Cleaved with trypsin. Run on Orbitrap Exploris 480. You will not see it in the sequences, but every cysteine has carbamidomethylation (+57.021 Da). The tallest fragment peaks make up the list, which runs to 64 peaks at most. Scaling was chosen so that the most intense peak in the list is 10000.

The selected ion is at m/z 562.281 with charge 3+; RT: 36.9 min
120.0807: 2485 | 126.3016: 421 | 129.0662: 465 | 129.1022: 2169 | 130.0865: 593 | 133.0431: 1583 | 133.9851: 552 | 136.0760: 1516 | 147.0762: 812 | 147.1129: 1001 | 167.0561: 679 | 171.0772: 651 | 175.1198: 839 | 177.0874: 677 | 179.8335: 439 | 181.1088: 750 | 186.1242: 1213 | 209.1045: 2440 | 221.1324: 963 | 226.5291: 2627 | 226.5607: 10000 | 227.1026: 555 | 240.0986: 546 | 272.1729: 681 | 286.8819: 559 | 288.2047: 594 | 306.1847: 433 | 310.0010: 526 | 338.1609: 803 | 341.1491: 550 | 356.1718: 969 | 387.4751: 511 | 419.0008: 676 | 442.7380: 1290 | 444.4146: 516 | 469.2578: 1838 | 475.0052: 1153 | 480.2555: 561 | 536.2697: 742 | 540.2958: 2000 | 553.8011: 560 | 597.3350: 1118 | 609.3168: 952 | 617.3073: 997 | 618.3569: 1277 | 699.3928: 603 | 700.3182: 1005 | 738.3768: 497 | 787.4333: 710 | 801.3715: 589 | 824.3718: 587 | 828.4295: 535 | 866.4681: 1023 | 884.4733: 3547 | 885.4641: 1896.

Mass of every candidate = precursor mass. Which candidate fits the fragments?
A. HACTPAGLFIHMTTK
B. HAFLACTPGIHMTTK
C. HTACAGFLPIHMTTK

Answer: B (HAFLACTPGIHMTTK). Matching the b and y ions to the spectrum gives 4 for A, 11 for B and 3 for C.

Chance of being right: 99%
Fragment ions: immonium F 120.0807; y1-H2O 129.1022; y1-NH3 130.0865; immonium C(cam) 133.0431; y1 147.1129; a2 181.1088; b2 209.1045; b3-H2O 338.1609; b3 356.1718; y8^2 442.7380; b4 469.2578; y4 480.2555; internal-PGIHM 536.2697; b5 540.2958; y5 617.3073; b6 700.3182; b7 801.3715; y8-H2O 866.4681; y8 884.4733